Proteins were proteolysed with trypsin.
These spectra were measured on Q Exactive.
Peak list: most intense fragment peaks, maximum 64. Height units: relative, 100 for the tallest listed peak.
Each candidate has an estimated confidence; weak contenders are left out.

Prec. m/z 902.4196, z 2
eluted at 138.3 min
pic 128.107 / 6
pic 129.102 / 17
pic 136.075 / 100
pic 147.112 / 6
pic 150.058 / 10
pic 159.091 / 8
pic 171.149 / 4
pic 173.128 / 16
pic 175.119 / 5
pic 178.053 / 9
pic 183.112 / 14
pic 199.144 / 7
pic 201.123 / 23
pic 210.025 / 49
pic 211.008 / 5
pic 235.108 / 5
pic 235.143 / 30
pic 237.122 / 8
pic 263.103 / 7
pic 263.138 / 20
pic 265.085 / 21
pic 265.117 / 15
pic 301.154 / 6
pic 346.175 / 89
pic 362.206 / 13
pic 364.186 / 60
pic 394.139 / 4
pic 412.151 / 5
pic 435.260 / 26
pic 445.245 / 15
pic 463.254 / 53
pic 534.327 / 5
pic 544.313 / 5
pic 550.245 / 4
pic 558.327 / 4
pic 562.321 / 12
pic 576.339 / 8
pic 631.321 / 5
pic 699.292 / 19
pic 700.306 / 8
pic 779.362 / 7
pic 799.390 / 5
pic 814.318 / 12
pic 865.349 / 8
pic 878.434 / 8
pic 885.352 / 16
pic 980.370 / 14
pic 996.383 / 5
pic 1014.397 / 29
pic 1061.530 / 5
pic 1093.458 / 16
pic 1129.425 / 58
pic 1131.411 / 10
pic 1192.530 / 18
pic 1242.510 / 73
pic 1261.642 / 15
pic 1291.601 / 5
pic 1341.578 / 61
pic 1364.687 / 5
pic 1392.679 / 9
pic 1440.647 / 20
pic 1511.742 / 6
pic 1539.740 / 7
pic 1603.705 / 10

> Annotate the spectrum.
150.058 y1, 265.085 y2, 412.151 y3, 699.292 y5, 814.318 y6, 885.352 y7, 1014.397 y8, 1129.425 y9, 1242.510 y10, 1341.578 y11, 1440.647 y12, 1603.705 y13, 201.123 b2, 364.186 b3, 463.254 b4, 562.321 b5, 1261.642 b11, 631.321 b11^2+, 1392.679 b12, 1539.740 b13, 394.139 y3-18, 996.383 y8-18, 183.112 b2-18, 346.175 b3-18, 445.245 b4-18, 544.313 b5-18, 173.128 a2, 435.260 a4, 534.327 a5, 1364.687 a12, 1511.742 a13, 171.149 VV-28 internal, 199.144 VV internal, 235.108 FD-28 internal, 235.143 YV-28 internal, 237.122 TY-28 internal, 263.103 FD internal, 263.138 YV internal, 265.117 TY internal, 362.206 YVV internal, 550.245 DRMF internal, 136.075 imm. Y

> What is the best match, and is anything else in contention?
VTYVVLDEADRMFDM (99%)

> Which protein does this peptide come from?
Probable ATP-dependent RNA helicase DDX46 (DDX46, Q7L014, Homo sapiens), residues 523 to 537; it is shared, with other genes numbering 1.

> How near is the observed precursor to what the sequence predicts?
The calculated m/z equals 902.4182; accordingly, the error equals +1.5 ppm.